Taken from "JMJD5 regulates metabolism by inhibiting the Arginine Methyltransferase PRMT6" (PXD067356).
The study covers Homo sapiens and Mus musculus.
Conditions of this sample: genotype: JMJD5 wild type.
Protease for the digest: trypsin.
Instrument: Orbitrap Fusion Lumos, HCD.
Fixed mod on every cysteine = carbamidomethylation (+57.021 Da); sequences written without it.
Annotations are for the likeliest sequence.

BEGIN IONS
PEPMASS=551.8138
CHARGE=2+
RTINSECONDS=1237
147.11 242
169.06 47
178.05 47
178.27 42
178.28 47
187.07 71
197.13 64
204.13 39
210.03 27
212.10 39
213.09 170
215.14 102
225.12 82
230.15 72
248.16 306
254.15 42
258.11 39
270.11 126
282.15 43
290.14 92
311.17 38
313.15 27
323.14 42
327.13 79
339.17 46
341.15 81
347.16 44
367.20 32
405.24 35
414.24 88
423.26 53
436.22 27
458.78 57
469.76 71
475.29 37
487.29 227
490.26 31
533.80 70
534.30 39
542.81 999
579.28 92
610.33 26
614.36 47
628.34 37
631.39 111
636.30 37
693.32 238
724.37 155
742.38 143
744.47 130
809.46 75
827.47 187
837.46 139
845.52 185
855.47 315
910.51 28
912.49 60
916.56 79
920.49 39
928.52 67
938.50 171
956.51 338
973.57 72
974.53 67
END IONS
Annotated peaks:
- y(1) +K, 147.11
- y(2) +T, 248.16
- y(4) +NI, 475.29
- y(5) +R, 631.39
- y(6) +I, 744.47
- y(7) +T, 845.52
- y(7)²⁺, 423.26
- y(8) +A, 916.56
- y(8)²⁺, 458.78
- y(9) +G, 973.57
- y(9)²⁺, 487.29
- b(2) +EG, 187.07
- b(3) +A, 258.11
- b(6) +TIR, 628.34
- b(7) +N, 742.38
- b(8) +I, 855.47
- b(9) +T, 956.51
- y(2)-H2O, 230.15
- y(5)-NH3, 614.36
- b(2)-H2O, 169.06
- b(4)-H2O, 341.15
- b(6)-H2O, 610.33
- b(7)-H2O, 724.37
- b(8)-H2O, 837.46
- b(9)-H2O, 938.50
- b(9)-H2O²⁺, 469.76
- a(8), 827.47
- a(9), 928.52
- precursor-H2O²⁺, 542.81
- int TI-H2O, 197.13
- int TI, 215.14
Candidates:
* EGATIRNITK [0.99]
Modified residues: none; Monoisotopic mass: 1101.6142 Da; Precursor error: -1.1 ppm; Precursor neutral mass: 1101.613 Da; Order not fixed by the main ion series: none